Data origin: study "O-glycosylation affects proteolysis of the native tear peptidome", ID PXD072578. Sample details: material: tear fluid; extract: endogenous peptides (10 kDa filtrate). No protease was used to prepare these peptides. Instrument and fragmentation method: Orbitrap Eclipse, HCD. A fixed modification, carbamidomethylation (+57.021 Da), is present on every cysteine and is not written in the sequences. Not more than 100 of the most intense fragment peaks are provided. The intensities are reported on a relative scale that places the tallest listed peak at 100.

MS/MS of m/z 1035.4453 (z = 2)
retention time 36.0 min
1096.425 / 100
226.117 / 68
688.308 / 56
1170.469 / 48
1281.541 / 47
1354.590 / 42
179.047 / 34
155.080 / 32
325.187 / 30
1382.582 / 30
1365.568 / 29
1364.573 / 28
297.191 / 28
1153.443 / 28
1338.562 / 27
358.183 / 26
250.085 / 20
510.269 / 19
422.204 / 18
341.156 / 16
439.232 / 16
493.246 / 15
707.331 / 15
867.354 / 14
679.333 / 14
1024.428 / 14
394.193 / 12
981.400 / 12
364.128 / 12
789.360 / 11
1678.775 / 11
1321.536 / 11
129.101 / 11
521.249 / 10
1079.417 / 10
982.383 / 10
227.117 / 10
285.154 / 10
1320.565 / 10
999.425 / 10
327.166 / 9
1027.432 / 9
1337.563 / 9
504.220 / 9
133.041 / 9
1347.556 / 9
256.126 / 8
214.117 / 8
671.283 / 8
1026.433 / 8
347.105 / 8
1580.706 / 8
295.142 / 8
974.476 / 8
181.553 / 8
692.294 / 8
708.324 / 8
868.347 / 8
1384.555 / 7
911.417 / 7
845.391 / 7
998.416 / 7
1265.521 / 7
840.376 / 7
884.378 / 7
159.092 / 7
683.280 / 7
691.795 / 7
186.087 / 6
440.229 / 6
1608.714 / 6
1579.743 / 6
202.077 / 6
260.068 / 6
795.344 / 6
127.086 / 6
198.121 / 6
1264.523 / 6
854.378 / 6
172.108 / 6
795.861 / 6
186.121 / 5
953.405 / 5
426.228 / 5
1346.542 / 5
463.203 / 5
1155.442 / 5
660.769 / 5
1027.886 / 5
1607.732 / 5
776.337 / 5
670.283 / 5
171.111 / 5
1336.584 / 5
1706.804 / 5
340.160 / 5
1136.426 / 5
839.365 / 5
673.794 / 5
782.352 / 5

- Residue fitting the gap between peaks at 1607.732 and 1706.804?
  Subtraction gives 99.072, which matches the residue mass of valine (V) (99.068).

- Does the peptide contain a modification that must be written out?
  No modifications to list.

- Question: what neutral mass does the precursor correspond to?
  2068.876 Da [(m/z − 1.00728) × 2].

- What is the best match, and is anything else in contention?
  NSRYWCNDGKTPGAVNAC [99%]

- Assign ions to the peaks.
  [(127.09, "internal-PG-CO"), (133.04, "imm(C(cam))"), (155.08, "internal-PG"), (159.09, "imm(W)"), (171.11, "internal-AV"), (179.05, "y1"), (186.09, "internal-NA"), (214.12, "internal-VN"), (226.12, "internal-PGA"), (250.09, "y2"), (285.15, "internal-AVN"), (325.19, "internal-PGAV"), (327.17, "internal-TPGA"), (341.16, "b3-NH3"), (347.11, "y3-NH3"), (358.18, "b3"), (364.13, "y3"), (439.23, "internal-PGAVN"), (463.20, "y4"), (504.22, "b4-NH3"), (510.27, "internal-PGAVNA"), (521.25, "b4"), (671.28, "y7-NH3"), (679.33, "a5"), (683.28, "b11-NH3²⁺"), (688.31, "y7"), (691.80, "b11²⁺"), (692.29, "b11²⁺ iso1"), (707.33, "b5"), (789.36, "y8"), (795.34, "b14-H2O²⁺"), (839.37, "a6"), (845.39, "b15-NH3²⁺"), (867.35, "b6"), (953.41, "a7"), (974.48, "y10"), (981.40, "b7"), (1026.43, "p-H2O²⁺"), (1079.42, "b8-NH3"), (1096.43, "b8"), (1136.43, "b9-NH3"), (1153.44, "b9"), (1264.52, "b10-NH3"), (1265.52, "b10-NH3 iso1"), (1281.54, "b10"), (1346.54, "y13-NH3"), (1347.56, "y13-NH3 iso1"), (1354.59, "a11"), (1364.57, "b11-H2O"), (1365.57, "b11-NH3"), (1382.58, "b11"), (1607.73, "b14"), (1678.78, "a15"), (1706.80, "b15")]

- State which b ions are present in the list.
  b3, b4, b5, b6, b7, b8, b9, b10, b11, b14 and b15.

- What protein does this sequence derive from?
  Lysozyme C (LYZ, P61626), residues 78 to 95.

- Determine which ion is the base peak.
  The m/z 1096.425 peak is b8, meaning the first 8 residues (NSRYWCND), charge 1+.